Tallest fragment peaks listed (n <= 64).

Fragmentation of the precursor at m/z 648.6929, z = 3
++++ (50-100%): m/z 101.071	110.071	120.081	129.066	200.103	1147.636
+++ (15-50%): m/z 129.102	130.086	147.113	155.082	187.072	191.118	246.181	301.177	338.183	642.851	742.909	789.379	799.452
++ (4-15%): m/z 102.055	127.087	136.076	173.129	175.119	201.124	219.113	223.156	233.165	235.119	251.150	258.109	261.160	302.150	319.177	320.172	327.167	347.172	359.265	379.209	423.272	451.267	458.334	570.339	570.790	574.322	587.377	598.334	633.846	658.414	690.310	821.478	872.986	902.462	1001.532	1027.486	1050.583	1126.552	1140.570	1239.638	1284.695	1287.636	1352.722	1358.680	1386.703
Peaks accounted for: y1 +K 147.113, y2 +V 246.181, y3 +L 359.265, y4 +V 458.334, y5 +E 587.377, y6 +A 658.414, y7 +Y 821.478, y9 +TQ 1050.583, y10 +P 1147.636, y10++ 574.322, y11 +H 1284.695, y11++ 642.851, y13++ +SL 742.909, y14++ +L 799.452, y15++ +F 872.986, b2 +GA 129.066, b3 +A 200.103, b4 +F 347.172, y1-H2O 129.102, y1-NH3 130.086, y11-H2O++ 633.846, a2 101.071, a4 319.177, internal LS-CO 173.129, internal AF-CO 191.118, internal LS 201.124, internal AF 219.113, internal LH-CO 223.156, internal FL-CO 233.165, internal HP 235.119, internal LH 251.150, internal FL 261.160, internal SLH-H2O 320.172, internal PTQ 327.167, internal SLH 338.183, internal LSLH 451.267, internal PTQYAE 690.310, imm E 102.055, imm H 110.071, imm F 120.081, imm Y 136.076
Best match: GAAFLSLHPTQYAEVLVK
Match confidence: 0.99
PTMs: none
Formula: C91H142N22O25
Precursor error: +2.7 ppm
Explained intensity: 78%
Cleavages seen: 14 of 17

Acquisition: Proteolytic enzyme: trypsin. Fragmented using HCD.